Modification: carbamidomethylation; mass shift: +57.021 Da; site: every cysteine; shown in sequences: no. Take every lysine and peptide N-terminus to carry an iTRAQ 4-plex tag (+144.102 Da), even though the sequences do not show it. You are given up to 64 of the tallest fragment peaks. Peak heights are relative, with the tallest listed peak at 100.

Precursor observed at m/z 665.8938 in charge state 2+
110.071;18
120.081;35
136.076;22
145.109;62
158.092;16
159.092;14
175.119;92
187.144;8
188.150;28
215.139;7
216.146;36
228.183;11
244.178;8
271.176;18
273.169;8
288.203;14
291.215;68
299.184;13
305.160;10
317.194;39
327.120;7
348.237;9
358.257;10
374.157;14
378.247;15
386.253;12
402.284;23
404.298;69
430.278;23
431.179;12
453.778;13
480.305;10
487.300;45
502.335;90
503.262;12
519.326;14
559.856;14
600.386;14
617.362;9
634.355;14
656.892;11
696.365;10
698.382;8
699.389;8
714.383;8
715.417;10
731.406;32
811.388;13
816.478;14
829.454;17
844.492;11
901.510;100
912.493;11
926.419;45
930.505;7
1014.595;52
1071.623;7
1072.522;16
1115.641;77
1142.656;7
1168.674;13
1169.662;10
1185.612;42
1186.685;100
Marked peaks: 145.109 -> intact tag, 158.092 -> y1-NH3, 175.119 -> y1, 187.144 -> internal-TL-CO, 188.150 -> a1, 215.139 -> internal-TL, 216.146 -> b1, 271.176 -> y2-NH3, 288.203 -> y2, 299.184 -> b2-H2O, 317.194 -> b2, 402.284 -> a3, 430.278 -> b3, 487.300 -> b4, 502.335 -> y4, 600.386 -> b5, 617.362 -> y5, 656.892 -> prec-H2O 2+, 714.383 -> y6-NH3, 731.406 -> y6, 829.454 -> b7, 844.492 -> y7, 901.510 -> y8, 912.493 -> b8-H2O, 930.505 -> b8, 1014.595 -> y9, 1115.641 -> y10
Peptide call: ATLGINDTLIR
ID confidence: 99%
Theoretical neutral mass: 1329.7738 Da | Precursor error: -0.6 ppm | Share of listed intensity explained: 54% | Cleavages seen: 10 of 10 | Source protein: Cystathionine gamma-lyase (Cth, Q8VCN5) | Protein positions: 364-374 | Protein's organism: Mus musculus

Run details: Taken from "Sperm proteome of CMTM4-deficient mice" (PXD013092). Material from Mus musculus was analysed. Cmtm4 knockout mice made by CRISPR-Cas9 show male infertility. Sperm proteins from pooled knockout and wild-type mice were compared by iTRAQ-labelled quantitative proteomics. Sample details: material: sperm; itraq mix: Cmtm4 knockout and wild type. The proteins underwent trypsin digestion. Spectra from Q Exactive.